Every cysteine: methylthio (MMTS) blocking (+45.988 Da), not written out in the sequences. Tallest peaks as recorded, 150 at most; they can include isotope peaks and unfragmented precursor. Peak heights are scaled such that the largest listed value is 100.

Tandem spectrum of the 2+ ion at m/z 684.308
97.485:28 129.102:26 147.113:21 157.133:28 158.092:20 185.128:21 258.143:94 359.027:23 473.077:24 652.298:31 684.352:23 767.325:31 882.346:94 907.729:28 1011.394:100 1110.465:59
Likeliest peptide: SGIVEN[+0.9840]DFENRS
Confidence: high, 90%
Runners-up: -
Modified residues: deamidation on N6 | Theoretical neutral mass: 1366.6001 Da | Share of listed intensity explained: 63% | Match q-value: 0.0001 | From protein: Oligomycin resistance ATP-dependent permease YOR1 (YOR1, P53049) | Protein's organism: Saccharomyces cerevisiae | Neutral mass: 1366.601 Da
Annotated peaks:
652.298 → y5
767.325 → y6
882.346 → y7
1011.394 → y8
1110.465 → y9
258.143 → b3

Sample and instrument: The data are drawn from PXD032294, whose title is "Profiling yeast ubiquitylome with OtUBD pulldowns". The sample is from Saccharomyces cerevisiae. Experimental condition: material: whole cell lysate, affinity pulldown eluate; medium: YPD; time: mid-exponential phase. Protein cleavage by trypsin. Tandem mass spectra were obtained on Q Exactive.